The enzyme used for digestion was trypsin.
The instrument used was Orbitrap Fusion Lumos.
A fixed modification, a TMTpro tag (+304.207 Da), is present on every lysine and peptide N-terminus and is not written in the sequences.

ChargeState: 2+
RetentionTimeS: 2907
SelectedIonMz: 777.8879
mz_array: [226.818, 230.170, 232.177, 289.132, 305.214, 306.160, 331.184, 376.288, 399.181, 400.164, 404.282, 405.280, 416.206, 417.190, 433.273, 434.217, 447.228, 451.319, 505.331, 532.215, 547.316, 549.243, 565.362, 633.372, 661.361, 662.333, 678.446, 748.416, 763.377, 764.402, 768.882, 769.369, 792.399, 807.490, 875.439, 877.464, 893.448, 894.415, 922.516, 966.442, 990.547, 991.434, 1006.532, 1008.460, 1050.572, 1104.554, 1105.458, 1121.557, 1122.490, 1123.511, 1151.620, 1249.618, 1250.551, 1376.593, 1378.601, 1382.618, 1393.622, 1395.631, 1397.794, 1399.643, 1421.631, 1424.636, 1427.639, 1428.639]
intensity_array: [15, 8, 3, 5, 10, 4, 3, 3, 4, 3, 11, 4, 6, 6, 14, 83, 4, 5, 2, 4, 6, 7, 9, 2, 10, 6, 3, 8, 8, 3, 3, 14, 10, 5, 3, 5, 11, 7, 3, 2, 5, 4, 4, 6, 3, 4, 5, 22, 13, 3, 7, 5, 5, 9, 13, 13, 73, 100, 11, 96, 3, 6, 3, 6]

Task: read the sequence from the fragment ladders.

For precursor m/z 777.8879 and charge 2+: neutral mass 1553.761 Da.

y series, read from the C-terminus, beginning at water plus a proton (19.018):
y2 306.160: +287.142 = a gap (could be M + R, or T + W, in either order)
y3 434.217: +128.057 = Q
y4 549.243: +115.026 = D
y5 662.333: +113.090 = L/I
y6 763.377: +101.044 = T
y7 894.415: +131.038 = M
y8 1008.460: +114.045 = N
From the last y ion to the whole peptide (MH+): 546.31 = a gap (could be N + Q, after taking off the terminal +304.21, in either order)

We read the b series from the N-terminus, starting from a proton (1.007):
b1 433.273: +432.266 = Q with the terminal +304.21
b2 547.316: +114.043 = N
b3 661.361: +114.045 = N
b4 792.399: +131.038 = M
b5 893.448: +101.049 = T
b6 1006.532: +113.084 = L/I
b7 1121.557: +115.025 = D
b8 1249.618: +128.061 = Q
MH+ - H2O - last b ion: 287.14 = a gap (could be M + R, or T + W, in either order)

Putting the steps together: QNNMTLDQ<gap 287.142>. This is not a full sequence. Each L may be isoleucine.

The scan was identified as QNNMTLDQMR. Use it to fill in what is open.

MR weighs 287.142, for the gap of 287.142.
The whole peptide comes to 1553.761 Da, against 1553.761 measured.

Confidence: almost certain
Fragment annotation: [(289.13, "y2-NH3+"), (305.21, "whole tag"), (306.16, "y2+"), (405.28, "a1+"), (416.21, "y3-H2O+"), (417.19, "y3-NH3+"), (433.27, "b1+"), (434.22, "y3+"), (532.22, "y4-NH3+"), (547.32, "b2+"), (549.24, "y4+"), (661.36, "b3+"), (662.33, "y5+"), (763.38, "y6+"), (764.40, "a4+"), (768.88, "parent-H2O++"), (769.37, "parent-NH3++"), (792.40, "b4+"), (875.44, "b5-H2O+"), (893.45, "b5+"), (894.42, "y7+"), (991.43, "y8-NH3+"), (1006.53, "b6+"), (1008.46, "y8+"), (1121.56, "b7+"), (1249.62, "b8+")]
Likely interfering peptide: VTQDEINK (2+), giving y1+ 451.32, b2+ 505.33, y2+ 565.36, y3+ 678.45, b4+ 748.42, y4+ 807.49, b5+ 877.46, y5+ 922.52, b6+ 990.55, y6+ 1050.57, y7+ 1151.62